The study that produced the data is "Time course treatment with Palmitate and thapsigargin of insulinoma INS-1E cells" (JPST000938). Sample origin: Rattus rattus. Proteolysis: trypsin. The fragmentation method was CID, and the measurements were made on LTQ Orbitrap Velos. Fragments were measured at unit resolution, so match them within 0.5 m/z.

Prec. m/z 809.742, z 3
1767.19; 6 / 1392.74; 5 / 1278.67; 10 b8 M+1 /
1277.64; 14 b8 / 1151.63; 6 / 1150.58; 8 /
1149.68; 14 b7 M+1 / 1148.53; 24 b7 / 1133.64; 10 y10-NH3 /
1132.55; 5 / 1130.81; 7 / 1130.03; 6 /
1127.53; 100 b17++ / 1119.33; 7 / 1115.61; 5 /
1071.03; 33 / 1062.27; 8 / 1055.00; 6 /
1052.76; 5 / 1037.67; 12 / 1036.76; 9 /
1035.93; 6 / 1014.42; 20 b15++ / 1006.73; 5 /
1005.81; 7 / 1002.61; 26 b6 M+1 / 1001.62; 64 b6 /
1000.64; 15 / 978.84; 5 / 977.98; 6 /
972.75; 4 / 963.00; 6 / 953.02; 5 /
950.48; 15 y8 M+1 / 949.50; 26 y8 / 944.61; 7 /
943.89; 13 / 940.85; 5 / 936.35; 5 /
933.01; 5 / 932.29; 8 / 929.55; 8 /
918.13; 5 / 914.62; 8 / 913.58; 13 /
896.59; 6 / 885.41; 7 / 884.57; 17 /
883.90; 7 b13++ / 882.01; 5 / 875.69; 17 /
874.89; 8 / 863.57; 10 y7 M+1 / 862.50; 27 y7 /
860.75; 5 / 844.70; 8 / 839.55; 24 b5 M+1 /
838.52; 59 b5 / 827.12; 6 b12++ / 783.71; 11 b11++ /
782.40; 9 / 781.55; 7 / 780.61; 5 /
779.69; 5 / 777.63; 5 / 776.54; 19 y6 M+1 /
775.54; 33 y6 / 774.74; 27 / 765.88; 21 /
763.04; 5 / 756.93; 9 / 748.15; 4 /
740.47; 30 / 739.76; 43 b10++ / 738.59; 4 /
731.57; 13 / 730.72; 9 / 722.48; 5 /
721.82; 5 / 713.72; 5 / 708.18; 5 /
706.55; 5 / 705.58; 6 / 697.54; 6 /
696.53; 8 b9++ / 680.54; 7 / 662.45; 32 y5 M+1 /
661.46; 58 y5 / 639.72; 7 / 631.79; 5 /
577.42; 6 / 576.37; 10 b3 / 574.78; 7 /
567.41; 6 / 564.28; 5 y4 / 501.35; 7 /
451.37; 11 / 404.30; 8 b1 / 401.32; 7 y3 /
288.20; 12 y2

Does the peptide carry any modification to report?
Yep: an iTRAQ 8-plex tag on the N-terminus.

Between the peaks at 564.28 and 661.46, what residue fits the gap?
Peak-to-peak difference 97.18; matches proline (P), residue mass 97.05.

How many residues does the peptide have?
Length: 18 residues.

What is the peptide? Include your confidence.
(itraq8)-VGDYVYFENSSSNPYLIR
Assignment confidence: almost certain
Other candidates: none in contention

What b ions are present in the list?
b1, b3, b5, b6, b7, b8, b9, b10, b11, b12, b13, b15 and b17.

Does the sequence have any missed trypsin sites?
No missed cleavages.

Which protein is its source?
Metastasis-associated protein MTA1 (Mta1, Q62599, Rattus norvegicus), residues 8 to 25 (shared; other genes: 1).